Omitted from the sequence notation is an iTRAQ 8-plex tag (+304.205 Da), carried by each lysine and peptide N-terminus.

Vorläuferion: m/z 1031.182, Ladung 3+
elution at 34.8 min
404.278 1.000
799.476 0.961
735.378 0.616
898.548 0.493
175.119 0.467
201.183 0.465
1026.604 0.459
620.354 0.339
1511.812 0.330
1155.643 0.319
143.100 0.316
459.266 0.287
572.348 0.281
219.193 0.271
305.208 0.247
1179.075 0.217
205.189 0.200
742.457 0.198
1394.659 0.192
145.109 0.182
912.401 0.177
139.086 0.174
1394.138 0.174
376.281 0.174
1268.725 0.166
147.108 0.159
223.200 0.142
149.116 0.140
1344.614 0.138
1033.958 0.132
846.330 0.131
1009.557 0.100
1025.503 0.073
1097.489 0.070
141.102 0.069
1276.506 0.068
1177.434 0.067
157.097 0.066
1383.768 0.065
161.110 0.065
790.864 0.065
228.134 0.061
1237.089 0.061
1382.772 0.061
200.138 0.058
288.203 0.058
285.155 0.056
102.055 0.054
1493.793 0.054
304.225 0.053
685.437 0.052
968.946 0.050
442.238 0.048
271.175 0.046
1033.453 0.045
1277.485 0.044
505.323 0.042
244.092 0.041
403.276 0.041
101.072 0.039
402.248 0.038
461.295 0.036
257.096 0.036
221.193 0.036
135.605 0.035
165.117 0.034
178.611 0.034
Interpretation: VTDDARENEMDENLEQVGGIIGNLR, 99%
PTMs: only the fixed ones
Calculated mass: 3090.5195 Da
Bond coverage: 18 of 24
Measured neutral mass: 3090.524 Da
Residues the ladder does not order: A5-D11
Fragment assignments: 404.278 = b1, 799.476 = y8, 735.378 = b4, 898.548 = y9, 175.119 = y1, 1026.604 = y10, 620.354 = b3, 1511.812 = y14, 1155.643 = y11, 459.266 = y4, 572.348 = y5, 1179.075 = y21²⁺, 742.457 = y7, 912.401 = b13²⁺, 1394.138 = b23-NH3²⁺, 376.281 = a1, 1268.725 = y12, 1344.614 = y24²⁺, 1025.503 = precursor-NH3³⁺, 1097.489 = b16²⁺, 157.097 = int. VG, 1383.768 = y13 isotope, 790.864 = b11²⁺, 228.134 = int. NL, 1382.772 = y13, 200.138 = int. NL-CO, 288.203 = y2, 285.155 = int. QVG, 102.055 = Imm-E, 1493.793 = y14-H2O, 685.437 = y6, 968.946 = b14²⁺, 442.238 = y4-NH3, 271.175 = y2-NH3, 1033.453 = b15²⁺, 505.323 = b2, 244.092 = int. EN, 101.072 = Imm-Q, 402.248 = y3

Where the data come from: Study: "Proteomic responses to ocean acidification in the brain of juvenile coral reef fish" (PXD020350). The sample comes from Acanthochromis polyacanthus. Sample conditions: material: whole brain; time: juvenile, 5 weeks old; extract: protein, tryptic peptides, SCX fractionated; mixed channels: control and elevated CO2 (short-term, long-term, inter-generational) for sensitive and tolerant parental phenotypes. The proteins underwent trypsin digestion. Which instrument? Q Exactive HF.